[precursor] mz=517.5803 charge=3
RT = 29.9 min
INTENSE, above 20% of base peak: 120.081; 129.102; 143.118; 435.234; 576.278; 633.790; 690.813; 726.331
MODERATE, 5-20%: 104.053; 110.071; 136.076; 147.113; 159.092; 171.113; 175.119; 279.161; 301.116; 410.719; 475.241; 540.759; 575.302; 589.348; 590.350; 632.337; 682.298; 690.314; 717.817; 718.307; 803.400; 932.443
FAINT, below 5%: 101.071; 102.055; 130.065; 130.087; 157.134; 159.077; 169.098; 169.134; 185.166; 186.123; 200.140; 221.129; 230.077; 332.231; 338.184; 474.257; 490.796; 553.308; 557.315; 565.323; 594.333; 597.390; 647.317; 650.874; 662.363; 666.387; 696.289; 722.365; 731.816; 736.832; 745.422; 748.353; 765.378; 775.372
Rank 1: VANDAMELARMCAR, 0.99
Mods: none
Chemical formula: C61H107N21O20S3
Calculated mass: 1549.7163 Da
Precursor error: +1.8 ppm
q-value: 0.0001
Protein: Ribosomal silencing factor RsfS (rsfS, B2UMY0)
Residues: 2-15
Taxon: Akkermansia muciniphila
Residues the ladder does not order: L8-A13
Assigned peaks:
* 102.055 = E immonium
* 104.053 = M immonium
* 143.118 = a2+
* 171.113 = b2+
* 175.119 = y1+
* 230.077 = int(ND)
* 301.116 = int(AND)
* 410.719 = y7++
* 475.241 = y8++
* 540.759 = y9++
* 576.278 = y10++
* 633.790 = y11++
* 682.298 = y12-NH3++
* 690.314 = y6-NH3+
* 690.813 = y12++
* 717.817 = y13-NH3++
* 726.331 = y13++
* 803.400 = y7-NH3+
* 932.443 = y8-NH3+

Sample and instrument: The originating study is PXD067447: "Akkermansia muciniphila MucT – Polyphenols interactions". The sample under study is from Akkermansia muciniphila ATCC BAA-835. Conditions of this sample: strain: MucT (ATCC BAA-835); material: cells; medium: basal medium; treatment: vehicle control; time: 21 h. The protease used was trypsin. Spectra were recorded on Orbitrap Exploris 480 using HCD fragmentation.